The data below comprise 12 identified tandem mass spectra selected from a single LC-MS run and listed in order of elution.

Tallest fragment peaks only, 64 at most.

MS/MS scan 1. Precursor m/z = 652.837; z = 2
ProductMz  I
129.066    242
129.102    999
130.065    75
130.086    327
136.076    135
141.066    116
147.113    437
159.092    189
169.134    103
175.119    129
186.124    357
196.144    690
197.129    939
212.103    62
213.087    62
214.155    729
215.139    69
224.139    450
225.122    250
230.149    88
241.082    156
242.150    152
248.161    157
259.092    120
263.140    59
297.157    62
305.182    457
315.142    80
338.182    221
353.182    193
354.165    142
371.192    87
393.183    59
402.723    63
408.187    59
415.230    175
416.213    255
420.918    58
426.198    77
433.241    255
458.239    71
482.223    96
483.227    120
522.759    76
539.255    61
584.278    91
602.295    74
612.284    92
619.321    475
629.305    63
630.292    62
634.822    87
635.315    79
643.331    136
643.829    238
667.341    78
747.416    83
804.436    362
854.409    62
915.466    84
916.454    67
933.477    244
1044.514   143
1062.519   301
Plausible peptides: {"QLEEGKWQGTK via the M+1 peak": 0.99}
Annotated peaks:
129.102	y1-H2O
130.086	y1-NH3
147.113	y1
159.092	immonium W
186.124	internal GK
214.155	a2
224.139	b2-H2O
225.122	b2-NH3
230.149	y2-H2O
241.082	internal EE-H2O
242.150	b2
248.161	y2
259.092	internal EE
305.182	y3
353.182	b3-H2O
354.165	b3-NH3
371.192	b3
402.723	y7++
415.230	y4-H2O
416.213	y4-NH3
433.241	y4
458.239	y8-H2O++
482.223	b4-H2O
522.759	y9-H2O++
602.295	y5-NH3
619.321	y5
643.331	parent-H2O++
643.829	parent-NH3++
667.341	b6-H2O
747.416	y6
804.436	y7
854.409	b7-NH3
915.466	y8-H2O
916.454	y8-NH3
933.477	y8
1044.514	y9-H2O
1062.519	y9

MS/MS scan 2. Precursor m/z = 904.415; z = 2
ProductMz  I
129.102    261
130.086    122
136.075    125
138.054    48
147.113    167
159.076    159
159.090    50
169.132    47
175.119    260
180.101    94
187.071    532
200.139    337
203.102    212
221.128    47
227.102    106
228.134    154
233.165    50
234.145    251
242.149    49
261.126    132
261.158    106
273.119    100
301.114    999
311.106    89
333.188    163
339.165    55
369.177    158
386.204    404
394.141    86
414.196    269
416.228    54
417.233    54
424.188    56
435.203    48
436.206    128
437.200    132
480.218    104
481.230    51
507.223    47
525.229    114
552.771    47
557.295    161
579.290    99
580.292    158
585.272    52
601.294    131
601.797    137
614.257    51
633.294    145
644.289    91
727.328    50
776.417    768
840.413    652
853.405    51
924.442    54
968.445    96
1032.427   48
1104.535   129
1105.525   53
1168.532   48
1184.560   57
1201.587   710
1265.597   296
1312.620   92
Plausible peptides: {"GENIQ[Deamidated]PPM[Oxidation]ASNSTMVSK": 0.85, "GENIQPPM[Oxidation]ASNSTMVSK via the M+1 peak": 0.05}
Deamidation and a 13C precursor both add about 1 Da.
Annotated peaks (first sequence):
129.102	y1-H2O
130.086	y1-NH3
147.113	y1
159.076	a2
187.071	b2
234.145	y2
273.119	a3
301.114	b3
386.204	a4
414.196	b4
525.229	b5-H2O
601.294	y12-CH4SO++
601.797	y12-CH4SO++ iso1
614.257	internal PPM[Oxidation]ASN
633.294	y12++
853.405	y8
924.442	y9
1104.535	y11-CH4SO
1168.532	y11
1201.587	y12-CH4SO
1265.597	y12

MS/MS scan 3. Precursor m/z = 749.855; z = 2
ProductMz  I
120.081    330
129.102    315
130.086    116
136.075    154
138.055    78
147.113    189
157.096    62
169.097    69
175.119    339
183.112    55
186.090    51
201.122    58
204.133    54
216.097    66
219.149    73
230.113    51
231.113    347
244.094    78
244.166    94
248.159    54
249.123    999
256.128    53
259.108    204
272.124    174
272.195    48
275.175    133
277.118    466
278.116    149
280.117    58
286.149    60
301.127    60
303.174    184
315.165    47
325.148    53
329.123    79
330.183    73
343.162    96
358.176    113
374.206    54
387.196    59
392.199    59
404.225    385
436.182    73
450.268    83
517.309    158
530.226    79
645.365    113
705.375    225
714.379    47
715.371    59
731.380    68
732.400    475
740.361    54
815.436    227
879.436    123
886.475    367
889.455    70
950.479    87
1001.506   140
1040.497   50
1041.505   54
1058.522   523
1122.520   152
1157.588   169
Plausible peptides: {"EFVGDAM[Oxidation]SQITQR via the M+1 peak": 0.99}
Annotated peaks:
120.081	immonium F
129.102	internal VG-CO
157.096	internal VG
175.119	y1
216.097	internal SQ
230.113	internal TQ
244.094	internal GDA
249.123	a2
259.108	b2-H2O
272.124	internal VGD
277.118	b2
286.149	y2-NH3
303.174	y2
343.162	internal VGDA
358.176	b3-H2O
387.196	y3-NH3
404.225	y3
517.309	y4
530.226	b5-H2O
645.365	y5
715.371	y6-NH3
732.400	y6
815.436	y7-CH4SO
879.436	y7
886.475	y8-CH4SO
950.479	y8
1001.506	y9-CH4SO
1058.522	y10-CH4SO
1122.520	y10
1157.588	y11-CH4SO

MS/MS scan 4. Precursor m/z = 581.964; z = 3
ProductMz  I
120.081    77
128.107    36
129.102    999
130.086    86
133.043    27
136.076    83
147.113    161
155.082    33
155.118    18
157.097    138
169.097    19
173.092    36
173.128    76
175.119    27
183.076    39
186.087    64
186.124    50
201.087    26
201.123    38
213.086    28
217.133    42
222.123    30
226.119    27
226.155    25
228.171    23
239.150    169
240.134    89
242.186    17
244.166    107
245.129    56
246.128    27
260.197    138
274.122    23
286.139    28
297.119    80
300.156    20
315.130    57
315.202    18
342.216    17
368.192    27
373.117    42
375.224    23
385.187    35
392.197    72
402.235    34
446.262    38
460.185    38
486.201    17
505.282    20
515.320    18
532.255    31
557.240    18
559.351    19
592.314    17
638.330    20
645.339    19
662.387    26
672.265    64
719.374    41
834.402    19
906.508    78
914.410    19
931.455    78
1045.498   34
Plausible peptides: {"GVEANVKNPDC[Carbamidomethyl]LADIK via the M+1 peak": 0.99}
Annotated peaks:
129.102	a2
130.086	y1-NH3
133.043	immonium C(cam)
147.113	y1
157.097	b2
173.092	internal EA-CO
183.076	internal EA-H2O
186.087	internal AN
201.087	internal EA
213.086	internal PD
228.171	internal VK
242.186	y2-H2O
246.128	internal C[Carbamidomethyl]L-CO
260.197	y2
274.122	internal C[Carbamidomethyl]L
286.139	b3
297.119	internal EAN-H2O
300.156	internal VEA
315.130	internal EAN
342.216	internal NVK
373.117	internal PDC[Carbamidomethyl]
375.224	y3
446.262	y4
460.185	internal DC[Carbamidomethyl]LA
486.201	internal PDC[Carbamidomethyl]L
557.240	internal PDC[Carbamidomethyl]LA
559.351	y5
672.265	internal PDC[Carbamidomethyl]LAD
719.374	y6
834.402	y7
931.455	y8
1045.498	y9

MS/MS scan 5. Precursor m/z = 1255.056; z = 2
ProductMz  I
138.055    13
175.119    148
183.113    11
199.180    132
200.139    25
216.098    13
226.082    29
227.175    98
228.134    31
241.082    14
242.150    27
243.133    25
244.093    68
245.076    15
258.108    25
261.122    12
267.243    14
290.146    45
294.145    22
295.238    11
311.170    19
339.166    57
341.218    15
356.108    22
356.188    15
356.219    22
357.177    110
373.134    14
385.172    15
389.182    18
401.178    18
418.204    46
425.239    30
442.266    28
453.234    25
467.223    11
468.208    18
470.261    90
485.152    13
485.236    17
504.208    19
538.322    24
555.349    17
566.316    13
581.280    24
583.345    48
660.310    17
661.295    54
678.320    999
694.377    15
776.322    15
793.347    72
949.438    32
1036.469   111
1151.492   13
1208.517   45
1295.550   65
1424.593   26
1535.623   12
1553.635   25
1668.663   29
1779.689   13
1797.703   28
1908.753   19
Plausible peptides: {"IIENLQEDEESGDSGVDPYQDR via the M+1 peak": 0.99}
Annotated peaks:
175.119	y1
199.180	a2
200.139	internal NL-CO
216.098	internal EN-CO
226.082	internal EN-H2O
227.175	b2
228.134	internal NL
242.150	internal LQ
243.133	internal IE
244.093	internal EN
245.076	internal ED
258.108	internal QE
261.122	internal PY
290.146	y2
339.166	internal IEN-H2O
356.219	b3
357.177	internal IEN
373.134	internal QED
389.182	internal PYQ
401.178	y3-NH3
418.204	y3
442.266	a4
453.234	b4-NH3
470.261	b4
485.236	internal ENLQ
504.208	internal DPYQ
555.349	a5
566.316	b5-NH3
583.345	b5
660.310	y5-H2O
661.295	y5-NH3
678.320	y5
694.377	b6-NH3
776.322	y6-NH3
793.347	y6
949.438	y8
1036.469	y9
1151.492	y10
1208.517	y11
1295.550	y12
1424.593	y13
1535.623	y14-H2O
1553.635	y14
1668.663	y15
1779.689	y16-H2O
1797.703	y16
1908.753	y17-NH3

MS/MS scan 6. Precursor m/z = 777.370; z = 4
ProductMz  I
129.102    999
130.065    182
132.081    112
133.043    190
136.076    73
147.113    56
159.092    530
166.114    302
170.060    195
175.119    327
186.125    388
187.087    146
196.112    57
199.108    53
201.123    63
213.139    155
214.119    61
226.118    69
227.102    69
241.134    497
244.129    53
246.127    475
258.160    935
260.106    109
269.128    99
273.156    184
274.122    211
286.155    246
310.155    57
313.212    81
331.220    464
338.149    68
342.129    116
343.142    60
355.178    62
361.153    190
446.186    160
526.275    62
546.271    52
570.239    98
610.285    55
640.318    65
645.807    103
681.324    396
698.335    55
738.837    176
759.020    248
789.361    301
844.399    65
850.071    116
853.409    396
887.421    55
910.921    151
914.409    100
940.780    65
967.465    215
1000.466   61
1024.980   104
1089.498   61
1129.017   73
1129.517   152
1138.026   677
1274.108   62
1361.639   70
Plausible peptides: {"WVC[Carbamidomethyl]LSGKPEDLDKTDAAAMSC[Carbamidomethyl]INPDRR via the M+1 peak": 0.99}
Annotated peaks:
133.043	immonium C(cam)
159.092	immonium W
166.114	y2++
175.119	y1
186.125	internal GK
199.108	internal PE-CO
201.123	internal LS
214.119	internal AAA
227.102	internal PE
244.129	internal DK
246.127	internal C[Carbamidomethyl]L-CO
258.160	a2
260.106	internal VC[Carbamidomethyl]
273.156	internal SGK
274.122	internal C[Carbamidomethyl]L
286.155	b2
313.212	y2-H2O
331.220	y2
342.129	internal PED
343.142	internal C[Carbamidomethyl]LS-H2O
361.153	internal C[Carbamidomethyl]LS
446.186	b3
526.275	y4-NH3
570.239	internal PEDLD
610.285	y10++
640.318	y5-NH3
645.807	y11++
681.324	y12++
698.335	internal PEDLDK
738.837	y13++
759.020	y20+++
789.361	y14++
844.399	y15-H2O++
853.409	y15++
910.921	y16++
940.780	y25+++
967.465	y17++
1000.466	y8-NH3
1024.980	y18++
1089.498	y19++
1129.017	y20-H2O++
1129.517	y20-NH3++
1138.026	y20++
1274.108	y23++
1361.639	y12

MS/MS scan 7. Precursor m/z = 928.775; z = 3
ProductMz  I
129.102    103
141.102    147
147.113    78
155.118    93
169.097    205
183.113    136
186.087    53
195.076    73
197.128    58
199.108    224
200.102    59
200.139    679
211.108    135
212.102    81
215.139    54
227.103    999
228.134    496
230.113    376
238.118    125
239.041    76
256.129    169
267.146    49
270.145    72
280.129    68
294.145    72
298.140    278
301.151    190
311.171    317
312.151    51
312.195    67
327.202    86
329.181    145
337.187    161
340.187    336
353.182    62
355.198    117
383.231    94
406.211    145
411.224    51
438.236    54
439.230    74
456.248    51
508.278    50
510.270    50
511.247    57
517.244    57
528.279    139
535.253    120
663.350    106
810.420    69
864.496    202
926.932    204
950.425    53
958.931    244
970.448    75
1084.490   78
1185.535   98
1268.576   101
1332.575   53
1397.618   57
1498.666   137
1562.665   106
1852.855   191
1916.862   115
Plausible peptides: {"NLTQAPEIPASVTEM[Oxidation]TNC[Carbamidomethyl]FKEC[Carbamidomethyl]VK via the M+1 peak": 0.99}
Annotated peaks:
129.102	y1-H2O
147.113	y1
200.139	a2
211.108	b2-NH3
228.134	b2
238.118	internal PAS-H2O
256.129	internal PAS
280.129	internal APE-H2O
298.140	internal APE
301.151	internal TQA
311.171	b3-H2O
329.181	b3
340.187	internal PEI
355.198	internal PASV
406.211	y3
411.224	internal APEI
439.230	b4-H2O
456.248	internal PASVT
508.278	internal PEIPA
510.270	b5-H2O
511.247	b5-NH3
517.244	y4-H2O
528.279	b5
535.253	y4
663.350	y5
810.420	y6
926.932	y16-CH4SO++
950.425	y16-NH3++
958.931	y16++
970.448	y7
1084.490	y8
1185.535	y9
1268.576	y10-CH4SO
1332.575	y10
1397.618	y11-CH4SO
1498.666	y12-CH4SO
1562.665	y12
1852.855	y16-CH4SO
1916.862	y16

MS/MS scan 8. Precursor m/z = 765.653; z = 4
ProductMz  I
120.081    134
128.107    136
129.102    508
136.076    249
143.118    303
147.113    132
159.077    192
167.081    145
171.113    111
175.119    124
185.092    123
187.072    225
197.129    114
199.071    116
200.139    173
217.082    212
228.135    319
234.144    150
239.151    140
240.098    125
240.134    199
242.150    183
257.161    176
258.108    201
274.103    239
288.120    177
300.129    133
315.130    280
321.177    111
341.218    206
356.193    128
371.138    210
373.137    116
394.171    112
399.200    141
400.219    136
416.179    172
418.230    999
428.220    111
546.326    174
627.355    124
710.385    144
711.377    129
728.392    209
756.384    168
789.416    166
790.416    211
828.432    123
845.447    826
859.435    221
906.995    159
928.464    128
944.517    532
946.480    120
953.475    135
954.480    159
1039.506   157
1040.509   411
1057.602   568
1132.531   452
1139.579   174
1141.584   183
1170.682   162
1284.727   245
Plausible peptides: {"KQLQETMSEGITGEQLNILVGNQKPSSK via the M+2 peak": 0.99}
Annotated peaks:
120.081	b2-H2O++
129.102	y1-H2O
143.118	internal GI-CO
147.113	y1
159.077	internal TG
167.081	internal PS-H2O
171.113	internal GI
185.092	internal PS
187.072	internal EG
199.071	internal SE-H2O
200.139	internal LN-CO
217.082	internal SE
228.135	internal LN
234.144	y2
239.151	b2-H2O
240.098	internal QE-H2O
240.134	b2-NH3
242.150	internal QL
257.161	b2
258.108	internal QE
274.103	internal SEG
288.120	internal TGE
300.129	internal GNQ
315.130	internal GEQ
321.177	y3
341.218	internal LNI
356.193	internal QLN
399.200	internal VGNQ
400.219	y4-H2O
416.179	internal TGEQ
418.230	y4
546.326	y5
710.385	b6-H2O
728.392	b6
845.447	y8
859.435	b7
906.995	y17++
928.464	b8-H2O
944.517	y9
1057.602	y10
1132.531	b10
1170.682	y11
1284.727	y12

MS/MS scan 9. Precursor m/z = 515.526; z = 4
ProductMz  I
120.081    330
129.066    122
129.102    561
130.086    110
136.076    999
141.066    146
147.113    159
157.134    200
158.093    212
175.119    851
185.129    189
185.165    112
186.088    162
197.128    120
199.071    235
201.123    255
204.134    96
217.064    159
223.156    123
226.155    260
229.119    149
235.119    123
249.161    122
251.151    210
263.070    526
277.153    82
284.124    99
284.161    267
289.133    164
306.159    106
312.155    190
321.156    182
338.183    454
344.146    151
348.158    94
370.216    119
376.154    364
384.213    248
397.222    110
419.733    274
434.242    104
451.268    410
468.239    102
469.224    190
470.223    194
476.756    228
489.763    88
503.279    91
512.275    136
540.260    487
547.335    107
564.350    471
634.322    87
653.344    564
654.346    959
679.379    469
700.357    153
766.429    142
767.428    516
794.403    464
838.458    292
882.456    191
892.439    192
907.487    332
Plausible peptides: {"KPHLAGYANAQLDDLLYR via the M+1 peak": 0.99}
Annotated peaks:
129.066	internal AG
136.076	immonium Y
157.134	internal LA-CO
158.093	y1-NH3
175.119	y1
185.129	internal LA
186.088	internal AN
201.123	internal LD-CO
223.156	internal HL-CO
226.155	b2
229.119	internal LD
235.119	internal PH
249.161	internal LY-CO
251.151	internal HL
277.153	internal LY
321.156	y2-NH3
338.183	y2
344.146	internal LDD
384.213	b7++
419.733	b8++
434.242	y3-NH3
451.268	y3
468.239	b9-NH3++
476.756	b9++
512.275	b10++
547.335	b5
564.350	y4
679.379	y5
767.428	b7
794.403	y6
838.458	b8
907.487	y7

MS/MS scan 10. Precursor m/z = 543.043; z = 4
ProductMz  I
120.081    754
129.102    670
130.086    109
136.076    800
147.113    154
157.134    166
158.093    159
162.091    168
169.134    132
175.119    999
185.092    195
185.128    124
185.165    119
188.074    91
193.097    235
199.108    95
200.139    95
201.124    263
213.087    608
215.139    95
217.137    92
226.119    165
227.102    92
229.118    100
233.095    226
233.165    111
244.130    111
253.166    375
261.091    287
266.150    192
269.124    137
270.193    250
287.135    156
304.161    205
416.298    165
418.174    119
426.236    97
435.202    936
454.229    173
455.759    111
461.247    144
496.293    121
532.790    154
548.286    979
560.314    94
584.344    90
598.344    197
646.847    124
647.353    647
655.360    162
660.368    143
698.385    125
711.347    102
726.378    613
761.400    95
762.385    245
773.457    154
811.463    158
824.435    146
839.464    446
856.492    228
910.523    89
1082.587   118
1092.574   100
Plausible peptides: {"LRPETEIKDLNPDVLMER via the M+1 peak": 0.99}
Annotated peaks:
158.093	y1-NH3
175.119	y1
185.092	internal PD-CO
199.108	internal PE-CO
201.124	internal DL-CO
213.087	internal PD
227.102	internal PE
229.118	internal DL
233.095	internal ME-CO
244.130	internal KD
253.166	b2-NH3
261.091	internal ME
270.193	b2
287.135	y2-NH3
304.161	y2
418.174	y3-NH3
435.202	y3
496.293	b4
532.790	b9-H2O++
548.286	y4
598.344	b10++
646.847	b11-NH3++
647.353	y5
655.360	b11++
698.385	a6
726.378	b6
761.400	b13++
762.385	y6
811.463	a7
839.464	b7
1082.587	b9

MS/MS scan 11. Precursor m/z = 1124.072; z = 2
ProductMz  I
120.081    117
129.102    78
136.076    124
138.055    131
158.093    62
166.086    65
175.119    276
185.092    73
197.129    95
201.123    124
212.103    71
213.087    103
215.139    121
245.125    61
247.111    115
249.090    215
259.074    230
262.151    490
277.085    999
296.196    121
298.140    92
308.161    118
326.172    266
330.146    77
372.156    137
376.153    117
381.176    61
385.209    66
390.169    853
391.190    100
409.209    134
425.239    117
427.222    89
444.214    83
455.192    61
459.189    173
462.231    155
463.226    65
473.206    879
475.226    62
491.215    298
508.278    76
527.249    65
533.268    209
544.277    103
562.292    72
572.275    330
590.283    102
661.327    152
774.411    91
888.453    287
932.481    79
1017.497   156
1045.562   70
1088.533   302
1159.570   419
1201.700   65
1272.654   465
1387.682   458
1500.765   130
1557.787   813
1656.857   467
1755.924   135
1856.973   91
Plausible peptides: {"M[Oxidation]ELTVVGIDIAAENLQAAESR via the M+1 peak": 0.99}
Annotated peaks:
158.093	y1-NH3
175.119	y1
197.129	internal LT-H2O
201.123	internal TV
213.087	b2-CH4SO
215.139	internal LT
245.125	y2-NH3
249.090	a2
259.074	b2-H2O
262.151	y2
277.085	b2
326.172	b3-CH4SO
372.156	b3-H2O
385.209	internal VGID
390.169	b3
391.190	y3
427.222	b4-CH4SO
462.231	y4
463.226	a4
473.206	b4-H2O
491.215	b4
533.268	y5
562.292	a5
572.275	b5-H2O
590.283	b5
661.327	y6
774.411	y7
888.453	y8
1017.497	y9
1088.533	y10
1159.570	y11
1272.654	y12
1387.682	y13
1500.765	y14
1557.787	y15
1656.857	y16
1755.924	y17
1856.973	y18

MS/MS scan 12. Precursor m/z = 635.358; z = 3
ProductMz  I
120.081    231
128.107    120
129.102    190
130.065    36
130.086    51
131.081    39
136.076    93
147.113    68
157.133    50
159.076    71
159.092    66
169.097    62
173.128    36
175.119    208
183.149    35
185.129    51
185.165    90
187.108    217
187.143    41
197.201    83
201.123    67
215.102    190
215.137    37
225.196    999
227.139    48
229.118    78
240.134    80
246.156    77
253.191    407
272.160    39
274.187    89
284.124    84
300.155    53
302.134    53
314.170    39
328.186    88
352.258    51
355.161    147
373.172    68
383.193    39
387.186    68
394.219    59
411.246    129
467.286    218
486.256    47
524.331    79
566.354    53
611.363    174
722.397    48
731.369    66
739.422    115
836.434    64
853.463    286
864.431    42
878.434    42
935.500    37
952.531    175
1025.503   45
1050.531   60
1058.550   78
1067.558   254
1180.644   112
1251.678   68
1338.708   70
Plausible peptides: {"[Delta:H(2)C(2)]-IIVDVSALDVNQSLHVR": 0.90}
Annotated peaks:
131.081	internal SA-CO
157.133	internal AL-CO
159.076	internal SA
169.097	internal VS-H2O
173.128	internal SL-CO
175.119	y1
185.129	internal AL
187.108	internal VS
201.123	internal SL
215.102	internal VD
225.196	a2
229.118	internal LD
253.191	b2
272.160	internal SAL
274.187	y2
284.124	internal DVS-H2O
300.155	internal ALD
302.134	internal DVS
314.170	internal VDV
328.186	internal IVD
352.258	b3
373.172	internal DVSA
387.186	internal SALD
394.219	y3-NH3
411.246	y3
467.286	b4
524.331	y4
566.354	b5
611.363	y5
722.397	y6-NH3
739.422	y6
836.434	y7-NH3
853.463	y7
935.500	y8-NH3
952.531	b9
1050.531	y9-NH3
1067.558	y9
1180.644	y10
1251.678	y11
1338.708	y12

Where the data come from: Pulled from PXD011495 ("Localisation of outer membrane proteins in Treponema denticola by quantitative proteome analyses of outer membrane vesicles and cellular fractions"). Sample organism: Treponema denticola ATCC 35405. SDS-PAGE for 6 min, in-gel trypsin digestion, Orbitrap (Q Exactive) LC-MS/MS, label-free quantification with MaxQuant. Sample conditions: strain: ATCC 35405. The proteins had been digested by trypsin. Instrument of acquisition: Q Exactive.